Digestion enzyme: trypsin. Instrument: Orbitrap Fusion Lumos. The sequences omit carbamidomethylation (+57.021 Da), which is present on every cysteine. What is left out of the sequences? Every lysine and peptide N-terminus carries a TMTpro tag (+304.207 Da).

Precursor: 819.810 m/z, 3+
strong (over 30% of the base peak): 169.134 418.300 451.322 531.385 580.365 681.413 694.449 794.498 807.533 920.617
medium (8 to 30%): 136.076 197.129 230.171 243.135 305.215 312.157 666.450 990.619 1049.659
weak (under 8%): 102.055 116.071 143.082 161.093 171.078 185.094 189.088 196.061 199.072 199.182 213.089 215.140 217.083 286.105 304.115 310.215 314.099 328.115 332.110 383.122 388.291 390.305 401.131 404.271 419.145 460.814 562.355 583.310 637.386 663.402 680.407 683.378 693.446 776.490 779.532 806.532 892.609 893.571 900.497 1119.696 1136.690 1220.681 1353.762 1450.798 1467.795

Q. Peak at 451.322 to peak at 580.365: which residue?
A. Gap 129.043: glutamate (E), residue mass 129.043.

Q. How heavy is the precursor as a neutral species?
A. Computed: 2456.408 Da. Method: (m/z − 1.00728) × 3.

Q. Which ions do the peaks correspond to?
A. b4 at 807.53; b3 at 694.45; y3 at 681.41; b2 at 531.39; y1 at 451.32; y4 at 794.50; int. PV-CO at 169.13; b5 at 920.62; y2 at 580.37; b1 at 418.30; int. PV at 197.13; b6 at 1049.66; y6 at 990.62; imm Y at 136.08; whole tag at 305.22; int. DPV at 312.16; a3 at 666.45; int. LE at 243.14; int. TDD at 332.11; int. IT at 215.14; a1 at 390.31; b10 at 1467.80; int. STDD at 419.15; int. ST at 189.09; imm E at 102.06; y5 at 893.57; int. ES at 217.08; int. ST-H2O at 171.08; int. STD-H2O at 286.11; int. PVI at 310.22; y2-H2O at 562.36; b7 at 1136.69; int. DP at 213.09; int. ES-H2O at 199.07; y3-H2O at 663.40; y4-H2O at 776.49; int. DP-CO at 185.09; int. DDP at 328.12; y8 at 1220.68; int. TDD-H2O at 314.10; int. STD at 304.12; int. ST-CO at 161.09

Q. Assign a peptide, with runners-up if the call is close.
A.
#1 LLYLLESTDDPVITEK (confidence 0.99)

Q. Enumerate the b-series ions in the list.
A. b1, b2, b3, b4, b5, b6, b7 and b10.

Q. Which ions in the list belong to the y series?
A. y1, y2, y3, y4, y5, y6 and y8.

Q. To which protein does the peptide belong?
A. Armadillo repeat-containing protein 10 (Armc10, Q9D0L7), residues 64 to 79.